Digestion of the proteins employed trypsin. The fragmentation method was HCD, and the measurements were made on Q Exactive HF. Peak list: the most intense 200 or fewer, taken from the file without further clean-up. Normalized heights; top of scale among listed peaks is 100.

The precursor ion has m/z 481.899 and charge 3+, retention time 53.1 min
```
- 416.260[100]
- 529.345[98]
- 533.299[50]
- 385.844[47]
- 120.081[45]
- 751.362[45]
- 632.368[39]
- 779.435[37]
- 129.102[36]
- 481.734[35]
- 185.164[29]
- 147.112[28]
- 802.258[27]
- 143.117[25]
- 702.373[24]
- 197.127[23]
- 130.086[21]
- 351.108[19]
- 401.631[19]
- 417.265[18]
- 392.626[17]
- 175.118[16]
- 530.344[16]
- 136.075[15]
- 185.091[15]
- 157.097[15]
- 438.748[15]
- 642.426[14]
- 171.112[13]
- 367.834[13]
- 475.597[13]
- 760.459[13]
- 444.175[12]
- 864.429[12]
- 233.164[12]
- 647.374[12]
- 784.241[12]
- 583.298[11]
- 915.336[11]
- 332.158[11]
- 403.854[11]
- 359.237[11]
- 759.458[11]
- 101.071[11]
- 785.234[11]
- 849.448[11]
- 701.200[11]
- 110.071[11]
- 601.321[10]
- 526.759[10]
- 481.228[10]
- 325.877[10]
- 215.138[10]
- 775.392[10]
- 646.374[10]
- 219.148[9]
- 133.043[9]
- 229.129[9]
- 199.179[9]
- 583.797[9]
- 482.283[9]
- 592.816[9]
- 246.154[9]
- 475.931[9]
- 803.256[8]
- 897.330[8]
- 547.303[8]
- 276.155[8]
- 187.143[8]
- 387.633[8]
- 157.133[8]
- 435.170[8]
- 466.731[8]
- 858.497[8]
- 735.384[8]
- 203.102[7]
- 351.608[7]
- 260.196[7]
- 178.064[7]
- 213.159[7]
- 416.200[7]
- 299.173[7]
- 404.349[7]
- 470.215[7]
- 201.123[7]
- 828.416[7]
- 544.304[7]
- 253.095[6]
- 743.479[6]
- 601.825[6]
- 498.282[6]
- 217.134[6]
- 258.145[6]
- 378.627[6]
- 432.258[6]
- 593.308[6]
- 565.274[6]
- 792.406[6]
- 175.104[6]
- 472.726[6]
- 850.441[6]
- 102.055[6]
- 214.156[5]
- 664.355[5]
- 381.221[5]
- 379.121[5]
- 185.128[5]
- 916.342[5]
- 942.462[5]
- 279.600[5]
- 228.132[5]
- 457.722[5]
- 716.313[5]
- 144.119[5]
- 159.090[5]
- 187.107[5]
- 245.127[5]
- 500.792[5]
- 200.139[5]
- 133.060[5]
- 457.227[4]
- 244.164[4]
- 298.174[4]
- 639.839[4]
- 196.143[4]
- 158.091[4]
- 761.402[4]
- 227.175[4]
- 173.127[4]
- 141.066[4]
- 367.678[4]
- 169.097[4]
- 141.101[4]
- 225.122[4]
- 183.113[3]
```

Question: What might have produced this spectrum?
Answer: C[Carbamidomethyl]C[Carbamidomethyl]QHDTILGIAR (prob. 0.99)

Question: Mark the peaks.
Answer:
416.260 → y4
529.345 → y5
802.258 → b6
351.108 → b5²⁺
401.631 → b6²⁺
417.265 → y4+i
392.626 → b6-H2O²⁺
175.118 → y1
530.344 → y5+i
642.426 → y6
784.241 → b6-H2O
915.336 → b7
359.237 → y3
101.071 → imm(Q)
785.234 → b6-NH3
701.200 → b5
110.071 → imm(H)
133.043 → a1
229.129 → y2-NH3
246.154 → y2
803.256 → b6+i
897.330 → b7-H2O
858.497 → y8
351.608 → b5²⁺+i
743.479 → y7
498.282 → y9²⁺
916.342 → b7+i
158.091 → y1-NH3

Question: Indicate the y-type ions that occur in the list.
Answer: y1, y2, y3, y4, y5, y6, y7, y8 and y9.